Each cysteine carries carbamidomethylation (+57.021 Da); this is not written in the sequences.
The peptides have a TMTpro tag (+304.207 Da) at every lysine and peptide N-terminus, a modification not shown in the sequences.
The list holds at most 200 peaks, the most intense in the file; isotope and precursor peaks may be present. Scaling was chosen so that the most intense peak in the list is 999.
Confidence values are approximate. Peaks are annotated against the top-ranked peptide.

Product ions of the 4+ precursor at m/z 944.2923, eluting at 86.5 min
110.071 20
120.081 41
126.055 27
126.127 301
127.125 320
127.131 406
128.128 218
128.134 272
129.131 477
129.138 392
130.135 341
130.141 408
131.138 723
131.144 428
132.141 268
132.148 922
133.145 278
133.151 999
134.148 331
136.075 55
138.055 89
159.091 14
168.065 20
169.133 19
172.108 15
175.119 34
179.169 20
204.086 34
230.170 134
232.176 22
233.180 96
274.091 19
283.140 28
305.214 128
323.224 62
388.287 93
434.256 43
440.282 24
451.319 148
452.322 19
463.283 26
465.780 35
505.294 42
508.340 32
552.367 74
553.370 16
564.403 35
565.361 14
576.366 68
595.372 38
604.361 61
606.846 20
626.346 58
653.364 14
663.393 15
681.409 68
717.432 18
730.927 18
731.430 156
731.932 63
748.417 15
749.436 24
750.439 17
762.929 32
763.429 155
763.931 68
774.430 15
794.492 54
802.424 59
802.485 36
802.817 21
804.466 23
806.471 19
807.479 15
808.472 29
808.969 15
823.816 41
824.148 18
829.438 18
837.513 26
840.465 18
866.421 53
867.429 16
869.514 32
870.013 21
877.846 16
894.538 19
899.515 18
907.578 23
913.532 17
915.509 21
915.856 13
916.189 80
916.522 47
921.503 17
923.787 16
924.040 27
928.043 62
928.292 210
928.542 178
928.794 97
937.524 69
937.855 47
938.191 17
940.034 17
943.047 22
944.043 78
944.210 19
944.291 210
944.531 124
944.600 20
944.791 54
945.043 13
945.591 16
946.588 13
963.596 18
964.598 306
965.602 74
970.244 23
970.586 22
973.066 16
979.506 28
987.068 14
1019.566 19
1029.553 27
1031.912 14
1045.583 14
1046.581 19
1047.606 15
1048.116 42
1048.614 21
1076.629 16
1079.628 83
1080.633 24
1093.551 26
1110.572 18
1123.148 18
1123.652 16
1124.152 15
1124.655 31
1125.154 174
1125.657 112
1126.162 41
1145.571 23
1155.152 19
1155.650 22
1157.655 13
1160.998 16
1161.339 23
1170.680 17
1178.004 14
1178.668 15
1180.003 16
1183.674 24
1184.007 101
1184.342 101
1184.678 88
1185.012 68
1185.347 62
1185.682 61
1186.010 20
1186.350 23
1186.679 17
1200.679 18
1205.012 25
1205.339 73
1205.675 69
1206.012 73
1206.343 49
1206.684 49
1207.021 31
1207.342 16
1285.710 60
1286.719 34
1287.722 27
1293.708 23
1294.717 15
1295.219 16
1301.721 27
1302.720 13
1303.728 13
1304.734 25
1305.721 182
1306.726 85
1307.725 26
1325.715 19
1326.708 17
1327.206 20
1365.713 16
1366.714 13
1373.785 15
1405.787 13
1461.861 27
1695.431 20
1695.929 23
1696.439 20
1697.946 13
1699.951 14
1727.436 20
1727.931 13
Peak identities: y_1 451.319; y_2 552.367; y_3 681.409; y_4 794.492; y_5 907.578; y_6 964.598; y_7 1079.628; y_9 1305.721; y_9²⁺ 653.364; y_10²⁺ 869.514; y_13²⁺ 1048.116; y_14²⁺ 1076.629; y_15²⁺ 1125.154; y_16³⁺ 894.538; y_18³⁺ 970.244; b_1 434.256; b_2 505.294; b_3 604.361; b_5 866.421; b_6 979.506; b_7 1093.551; b_8²⁺ 763.429; b_10²⁺ 840.465; b_14³⁺ 823.816; b_17²⁺ 1405.787; b_17³⁺ 937.524; b_20³⁺ 1031.912; y_3-H2O 663.393; b_5-CH4SO 802.424; b_6-CH4SO 915.509; b_7-CH4SO 1029.553; b_8-CH4SO 1461.861; a_3 576.366; prec-CH4SO⁴⁺ 928.292; prec-NH3⁴⁺ 940.034; prec⁴⁺ 944.291; int. KPEN(+0.98) 774.430; int. FKPE 806.471; Imm-F 120.081; whole tag 305.214; tag reporter 126.127; tag reporter 127.125; tag reporter 127.131; tag reporter 128.128; tag reporter 128.134; tag reporter 129.131; tag reporter 129.138; tag reporter 130.135; tag reporter 130.141; tag reporter 131.138; tag reporter 131.144; tag reporter 132.141; tag reporter 132.148; tag reporter 133.145; tag reporter 133.151; tag reporter 134.148; y_1+i 452.322; y_2+i 553.370; b_8²⁺+i 763.931; int. FKPE+i 807.479; b_14³⁺+i 824.148; b_5+i 867.429; y_10²⁺+i 870.013; prec-CH4SO⁴⁺+i 928.542; prec-CH4SO⁴⁺+2i 928.794; b_17³⁺+i 937.855; b_17³⁺+2i 938.191; y_6+i 965.602; y_18³⁺+i 970.586; y_13²⁺+i 1048.614; y_7+i 1080.633; y_15²⁺+i 1125.657; y_15²⁺+2i 1126.162; y_9+i 1306.726; y_9+2i 1307.725
Likeliest peptide: EAVM(+15.99)DINKPGPLFKPEN(+0.98)GLLETK [high]
Mass error: -0.8 ppm; Bond coverage: 18 of 22; Precursor neutral mass: 3773.140 Da; Residues whose order the peaks leave open: M4-D5, P11-F13, P15-E16

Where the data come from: Sample origin: Homo sapiens. Proteins were digested with trypsin. Fragmentation was carried out by HCD, with Orbitrap Exploris 480 as the instrument.